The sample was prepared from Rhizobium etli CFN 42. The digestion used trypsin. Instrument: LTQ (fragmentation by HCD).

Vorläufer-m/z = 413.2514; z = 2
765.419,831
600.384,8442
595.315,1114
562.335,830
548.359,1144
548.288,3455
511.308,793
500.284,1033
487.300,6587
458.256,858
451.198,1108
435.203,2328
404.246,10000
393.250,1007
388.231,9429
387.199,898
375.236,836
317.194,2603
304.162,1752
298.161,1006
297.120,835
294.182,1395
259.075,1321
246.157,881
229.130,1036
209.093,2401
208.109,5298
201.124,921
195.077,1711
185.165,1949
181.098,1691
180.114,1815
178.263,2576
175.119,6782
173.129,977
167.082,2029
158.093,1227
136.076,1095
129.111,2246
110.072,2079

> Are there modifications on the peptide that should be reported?
No modification to report.

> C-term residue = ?
R, arginine.

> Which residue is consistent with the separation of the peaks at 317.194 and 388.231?
The spacing of 71.037 matches alanine (A), whose residue mass is 71.037.

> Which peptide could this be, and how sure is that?
QPIVAAAR
Reliability: near certain, 99%

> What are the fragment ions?
158.09: y_1-NH3, 175.12: y_1, 208.11: b_2-H2O, 209.09: b_2-NH3, 229.13: y_2-NH3, 246.16: y_2, 317.19: y_3, 388.23: y_4, 404.25: p-H2O 2+, 487.30: y_5, 562.34: b_6-H2O, 600.38: y_6